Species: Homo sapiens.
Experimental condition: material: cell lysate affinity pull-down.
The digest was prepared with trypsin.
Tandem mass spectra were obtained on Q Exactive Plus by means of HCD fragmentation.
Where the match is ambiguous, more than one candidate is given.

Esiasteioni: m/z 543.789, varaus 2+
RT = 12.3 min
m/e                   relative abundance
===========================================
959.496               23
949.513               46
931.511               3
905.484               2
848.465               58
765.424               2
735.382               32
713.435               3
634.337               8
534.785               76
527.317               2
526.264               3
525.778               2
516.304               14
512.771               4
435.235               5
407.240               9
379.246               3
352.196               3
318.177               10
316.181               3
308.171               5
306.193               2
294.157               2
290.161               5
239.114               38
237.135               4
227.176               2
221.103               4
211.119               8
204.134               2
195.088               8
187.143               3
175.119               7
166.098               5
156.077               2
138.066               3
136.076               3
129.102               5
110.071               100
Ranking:
* HTITVSC[+57.0215]LR (0.99)
Modifications: carbamidomethylation on C7; Theoretical neutral mass: 1085.5652 Da; Explained intensity: 74%; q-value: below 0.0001; Source protein: Transcription initiation factor TFIID subunit 2 (TAF2, Q6P1X5); Organism: Homo sapiens; Precursor neutral mass: 1085.563 Da; Order not shown by the fragments: V5-L8
Assignments: imm. H = 110.071, y1 = 175.119, a2 = 211.119, b2-H2O = 221.103, b2 = 239.114, b3 = 352.196, b4-H2O = 435.235, precursor-H2O++ = 534.785, y5 = 634.337, y6 = 735.382, y7 = 848.465, y8-H2O = 931.511, y8 = 949.513